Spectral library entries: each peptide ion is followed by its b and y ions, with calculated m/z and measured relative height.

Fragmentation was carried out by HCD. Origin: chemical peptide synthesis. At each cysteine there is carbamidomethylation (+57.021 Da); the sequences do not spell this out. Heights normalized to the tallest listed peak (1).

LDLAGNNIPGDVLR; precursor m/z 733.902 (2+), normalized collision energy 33
175.119 : 0.194 "y1"
229.118 : 0.163 "b2"
288.203 : 0.036 "y2"
342.202 : 0.140 "b3"
387.271 : 0.123 "y3"
559.320 : 0.049 "y5"
656.373 : 1.000 "y6"
698.347 : 0.053 "b7"
769.457 : 0.122 "y7"
811.431 : 0.026 "b8"
883.500 : 0.123 "y8"
908.484 : 0.023 "b9"
997.543 : 0.119 "y9"
1054.564 : 0.485 "y10"
1125.601 : 0.197 "y11"
1238.685 : 0.029 "y12"

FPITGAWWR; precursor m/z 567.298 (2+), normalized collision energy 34
175.119 : 0.243 "y1"
245.128 : 0.197 "b2"
358.213 : 0.020 "b3"
493.764 : 0.094 "y8 2+"
547.278 : 0.048 "y3"
618.315 : 0.042 "y4"
675.336 : 0.299 "y5"
776.384 : 1.000 "y6"
889.468 : 0.536 "y7"
986.521 : 0.134 "y8"

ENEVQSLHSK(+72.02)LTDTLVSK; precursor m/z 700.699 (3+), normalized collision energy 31
147.113 : 0.850 "y1"
234.145 : 0.277 "y2"
244.093 : 0.804 "b2"
333.213 : 0.168 "y3"
373.135 : 0.666 "b3"
382.213 : 0.048 "y7 2+"
446.297 : 0.127 "y4"
472.204 : 0.046 "b4"
547.345 : 0.282 "y5"
582.330 : 0.014 "y10 2+"
650.859 : 0.312 "y11 2+"
662.372 : 0.121 "y6"
707.401 : 0.151 "y12 2+"
750.917 : 0.619 "y13 2+"
763.420 : 0.310 "y7"
777.376 : 0.149 "b13 2+"
800.378 : 0.049 "b7"
814.946 : 1.000 "y14 2+"
864.481 : 0.495 "y15 2+"
876.504 : 0.030 "y8"
929.002 : 0.265 "y16 2+"
937.437 : 0.030 "b8"
1024.469 : 0.117 "b9"
1163.652 : 0.269 "y10"
1300.711 : 0.057 "y11"
1413.795 : 0.039 "y12"

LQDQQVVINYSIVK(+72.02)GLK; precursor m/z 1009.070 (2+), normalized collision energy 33
147.113 : 0.384 "y1"
242.150 : 1.000 "b2"
260.197 : 0.089 "y2"
317.218 : 0.441 "y3"
357.177 : 0.298 "b3"
485.235 : 0.230 "b4"
517.334 : 0.657 "y4"
613.294 : 0.154 "b5"
616.403 : 0.330 "y5"
712.362 : 0.096 "b6"
729.487 : 0.134 "y6"
816.519 : 0.188 "y7"
1206.709 : 0.190 "y10"
1305.778 : 0.129 "y11"

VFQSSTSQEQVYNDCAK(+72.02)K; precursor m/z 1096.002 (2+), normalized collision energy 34
147.113 : 0.252 "y1"
247.144 : 0.700 "b2"
347.229 : 1.000 "y2"
375.203 : 0.444 "b3"
418.266 : 0.369 "y3"
462.235 : 0.156 "b4"

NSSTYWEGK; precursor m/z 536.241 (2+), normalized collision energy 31
147.113 : 0.398 "y1"
202.082 : 0.749 "b2"
204.134 : 0.829 "y2"
289.114 : 0.027 "b3"
333.177 : 0.482 "y3"
341.663 : 0.038 "y5 2+"
390.162 : 0.025 "b4"
392.187 : 0.053 "y6 2+"
519.256 : 0.803 "y4"
682.320 : 0.467 "y5"
783.367 : 0.670 "y6"
868.347 : 0.017 "b7"
870.399 : 1.000 "y7"
925.369 : 0.013 "b8"
957.431 : 0.240 "y8"

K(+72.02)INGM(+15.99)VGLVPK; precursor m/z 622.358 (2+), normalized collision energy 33
147.113 : 0.279 "y1"
244.166 : 1.000 "y2"
314.207 : 0.127 "b2"
343.234 : 0.159 "y3"
428.250 : 0.082 "b3"
485.272 : 0.020 "b4"
513.340 : 0.063 "y5"
612.408 : 0.037 "y6"
632.307 : 0.045 "b5"
731.376 : 0.045 "b6"
788.397 : 0.060 "b7"
816.465 : 0.099 "y8"
901.481 : 0.062 "b8"
930.508 : 0.388 "y9"
1000.550 : 0.024 "b9"
1043.592 : 0.064 "y10"

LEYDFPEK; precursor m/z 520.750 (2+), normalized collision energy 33
147.113 : 0.224 "y1"
243.134 : 0.367 "b2"
276.155 : 0.063 "y2"
373.208 : 1.000 "y3"
520.277 : 0.464 "y4"
635.304 : 0.172 "y5"
798.367 : 0.680 "y6"
927.409 : 0.361 "y7"

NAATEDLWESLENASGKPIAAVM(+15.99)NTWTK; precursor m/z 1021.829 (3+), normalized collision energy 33
147.113 : 0.411 "y1"
186.087 : 1.000 "b2"
248.160 : 0.097 "y2"
257.124 : 0.447 "b3"
358.172 : 0.219 "b4"
434.240 : 0.098 "y3"
519.258 : 0.093 "y9 2+"
535.287 : 0.094 "y4"
649.330 : 0.106 "y5"
715.326 : 0.121 "b7"
796.366 : 0.132 "y6"
895.434 : 0.174 "y7"
966.471 : 0.150 "y8"
1017.520 : 0.723 "y19 2+"
1037.508 : 0.255 "y9"
1049.508 : 0.956 "b20 2+"
1082.041 : 0.164 "y20 2+"
1085.027 : 0.455 "b21 2+"
1230.564 : 0.130 "b11"
1247.645 : 0.644 "y11"
1408.663 : 0.204 "b26 2+"

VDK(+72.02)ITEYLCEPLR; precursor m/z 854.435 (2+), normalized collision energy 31
175.119 : 0.094 "y1"
215.103 : 0.077 "b2"
288.203 : 0.015 "y2"
385.256 : 0.270 "y3"
415.219 : 1.000 "b3"
514.298 : 0.133 "y4"
528.303 : 0.067 "b4"
590.787 : 0.005 "y9 2+"
629.350 : 0.028 "b5"
674.329 : 0.004 "y5"
710.837 : 0.005 "b11 2+"
758.393 : 0.026 "b6"
767.379 : 0.005 "b12 2+"
787.413 : 0.007 "y6"
921.456 : 0.016 "b7"
950.476 : 0.015 "y7"
1034.540 : 0.007 "b8"
1079.519 : 0.003 "y8"
1180.567 : 0.004 "y9"
1194.571 : 0.015 "b9"
1293.651 : 0.004 "y10"